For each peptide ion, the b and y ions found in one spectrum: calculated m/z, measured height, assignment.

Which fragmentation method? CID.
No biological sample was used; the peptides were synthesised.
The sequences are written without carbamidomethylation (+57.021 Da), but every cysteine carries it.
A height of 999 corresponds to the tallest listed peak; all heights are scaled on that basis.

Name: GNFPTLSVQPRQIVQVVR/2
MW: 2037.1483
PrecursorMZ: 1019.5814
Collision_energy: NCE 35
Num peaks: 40
373.256 44 y3
416.193 29 b4
501.314 59 y4
547.843 44 y9²⁺
599.322 15 b11²⁺
600.383 73 y5
611.873 59 y10²⁺
630.325 73 b6
661.407 44 y11²⁺
663.352 15 b12²⁺
704.923 103 y12²⁺
713.467 59 y6
717.357 59 b7
761.465 118 y13²⁺
769.428 44 b14²⁺
811.989 15 y14²⁺
816.425 88 b8
833.457 44 b15²⁺
841.525 206 y7
860.515 397 y15²⁺
882.991 73 b16²⁺
932.526 132 b17²⁺
934.049 206 y16²⁺
944.484 132 b9
991.071 88 y17²⁺
997.627 999 y8
1041.536 15 b10
1094.679 103 y9
1197.637 132 b11
1222.738 44 y10
1321.806 15 y11
1325.696 44 b12
1408.838 29 y12
1438.780 59 b13
1521.922 29 y13
1537.849 88 b14
1622.970 15 y14
1665.907 73 b15
1764.976 44 b16
1864.044 353 b17

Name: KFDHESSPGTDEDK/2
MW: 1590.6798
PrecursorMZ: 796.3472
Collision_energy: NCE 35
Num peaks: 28
262.140 67 y2
276.171 27 b2
391.198 378 b3
506.209 67 y4
528.257 149 b4
543.746 27 b10²⁺
601.260 149 b11²⁺
607.257 40 y5
657.299 324 b5
658.766 149 y12²⁺
664.278 67 y6
665.781 54 b12²⁺
723.294 554 b13²⁺
732.300 675 y13²⁺
744.331 189 b6
761.331 702 y7
831.363 432 b7
848.363 230 y8
928.416 40 b8
935.395 500 y9
985.437 54 b9
1064.438 257 y10
1086.485 54 b10
1201.497 999 y11
1316.524 122 y12
1330.555 175 b12
1445.582 175 b13
1463.592 95 y13

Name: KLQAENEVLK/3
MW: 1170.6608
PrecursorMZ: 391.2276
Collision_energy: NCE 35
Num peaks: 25
147.113 375 y1
185.626 62 b3²⁺
221.145 83 b4²⁺
242.186 229 b2
260.197 479 y2
285.666 833 b5²⁺
301.679 270 y5²⁺
342.687 146 b6²⁺
359.265 708 y3
366.200 125 y6²⁺
370.245 666 b3
401.719 500 y7²⁺
407.209 603 b7²⁺
441.282 458 b4
456.743 645 b8²⁺
465.748 229 y8²⁺
488.308 291 y4
513.285 624 b9²⁺
522.290 395 y9²⁺
570.325 229 b5
602.351 999 y5
684.367 83 b6
731.393 42 y6
813.410 62 b7
912.479 42 b8

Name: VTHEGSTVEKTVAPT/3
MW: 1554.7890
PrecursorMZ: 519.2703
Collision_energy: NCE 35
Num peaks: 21
201.123 20 b2
217.118 90 y2
288.155 30 y3
338.182 20 b3
406.201 50 b8²⁺
422.742 20 y8²⁺
467.225 20 b4
470.722 30 b9²⁺
473.266 20 y9²⁺
488.271 10 y5
534.770 20 b10²⁺
585.293 30 b11²⁺
611.278 10 b6
616.366 20 y6
634.828 100 b12²⁺
670.346 999 b13²⁺
712.326 30 b7
728.868 20 y14²⁺
745.409 60 y7
811.394 20 b8
940.437 20 b9

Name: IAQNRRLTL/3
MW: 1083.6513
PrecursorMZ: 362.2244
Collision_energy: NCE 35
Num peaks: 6
132.102 10 y1
185.128 70 b2
386.743 50 y6²⁺
450.772 999 y7²⁺
477.286 80 b8²⁺
486.291 480 y8²⁺

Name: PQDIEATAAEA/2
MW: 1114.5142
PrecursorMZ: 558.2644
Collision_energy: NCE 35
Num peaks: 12
219.098 182 y2
290.135 182 y3
361.172 500 y4
454.230 227 b4
462.219 636 y5
533.257 272 y6
583.272 409 b5
654.309 908 b6
662.299 182 y7
755.357 999 b7
826.394 636 b8
897.431 863 b9

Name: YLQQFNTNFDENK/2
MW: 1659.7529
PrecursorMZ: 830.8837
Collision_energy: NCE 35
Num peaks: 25
261.156 80 y2
277.155 70 b2
390.198 70 y3
405.213 160 b3
505.225 330 y4
533.272 130 b4
564.751 30 y9²⁺
652.294 340 y5
680.340 380 b5
692.810 629 y11²⁺
749.352 190 y12²⁺
766.337 420 y6
794.383 190 b6
867.384 450 y7
895.431 140 b7
981.427 999 y8
1009.474 80 b8
1128.496 799 y9
1156.542 180 b9
1256.554 769 y10
1271.569 190 b10
1384.613 150 y11
1400.612 150 b11
1497.697 30 y12
1514.655 70 b12

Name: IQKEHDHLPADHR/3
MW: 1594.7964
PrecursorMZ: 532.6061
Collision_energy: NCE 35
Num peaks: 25
175.119 27 y1
242.150 54 b2
250.147 13 b4²⁺
298.151 108 y5²⁺
312.178 513 y2
354.693 27 y6²⁺
423.222 81 y7²⁺
427.205 27 y3
444.720 67 b7²⁺
480.736 27 y8²⁺
498.242 27 y4
499.287 27 b4
501.262 864 b8²⁺
549.265 27 y9²⁺
585.307 27 b10²⁺
595.295 513 y5
613.787 13 y10²⁺
642.820 999 b11²⁺
677.834 243 y11²⁺
708.379 27 y6
711.350 27 b12²⁺
741.863 27 y12²⁺
751.373 67 b6
888.432 13 b7
1001.516 54 b8

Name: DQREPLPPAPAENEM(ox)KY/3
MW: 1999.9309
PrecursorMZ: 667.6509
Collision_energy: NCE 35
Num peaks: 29
310.176 10 y2
370.190 30 b6²⁺
418.717 70 b7²⁺
457.212 10 y3
467.243 50 b8²⁺
499.218 220 y8²⁺
502.762 250 b9²⁺
529.237 10 b4
551.288 10 b10²⁺
583.263 10 y10²⁺
586.254 30 y4
586.807 40 b11²⁺
626.289 10 b5
631.790 999 y11²⁺
651.328 30 b12²⁺
700.297 20 y5
708.349 10 b13²⁺
739.373 739 b6
829.340 40 y6
836.426 10 b7
846.388 30 b15²⁺
879.430 20 y15²⁺
900.377 20 y7
910.436 60 b16²⁺
997.430 150 y8
1004.516 130 b9
1068.467 20 y9
1165.519 60 y10
1262.572 20 y11